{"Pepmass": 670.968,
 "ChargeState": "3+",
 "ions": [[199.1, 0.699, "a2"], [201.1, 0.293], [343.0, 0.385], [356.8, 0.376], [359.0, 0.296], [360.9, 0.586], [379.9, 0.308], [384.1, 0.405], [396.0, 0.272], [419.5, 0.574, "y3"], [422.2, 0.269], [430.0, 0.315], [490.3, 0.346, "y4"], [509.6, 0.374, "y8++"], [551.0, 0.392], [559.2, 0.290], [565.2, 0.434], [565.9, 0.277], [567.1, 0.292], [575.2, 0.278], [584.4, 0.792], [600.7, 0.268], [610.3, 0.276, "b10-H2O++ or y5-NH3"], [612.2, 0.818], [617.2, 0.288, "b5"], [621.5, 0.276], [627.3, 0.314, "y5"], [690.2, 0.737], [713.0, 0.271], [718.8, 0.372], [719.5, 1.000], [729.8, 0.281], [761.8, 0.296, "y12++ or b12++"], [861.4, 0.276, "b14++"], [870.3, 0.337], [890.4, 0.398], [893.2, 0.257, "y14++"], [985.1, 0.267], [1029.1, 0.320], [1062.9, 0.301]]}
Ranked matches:
1. ILM[Oxidation]DKETFDQM[Oxidation]HAEDR [strong]
Formula: C83H131N23O31S2
Explained intensity: 24%
Bond coverage: 7 of 15
Protein match: Transaldolase (tal, Q119R0)
Protein positions: 280-295
Organism: Trichodesmium erythraeum
Neutral mass: 2009.882 Da

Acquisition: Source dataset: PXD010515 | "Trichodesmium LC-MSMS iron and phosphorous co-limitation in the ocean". The analysed material came from Trichodesmium erythraeum IMS101. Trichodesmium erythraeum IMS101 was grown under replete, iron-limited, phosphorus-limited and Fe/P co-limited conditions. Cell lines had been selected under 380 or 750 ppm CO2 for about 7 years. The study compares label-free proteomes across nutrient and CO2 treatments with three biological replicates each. The sample: strain: IMS101. Protein cleavage by trypsin. What were the spectra measured on? Orbitrap Fusion. Expect fragment mass errors of up to 0.5 m/z.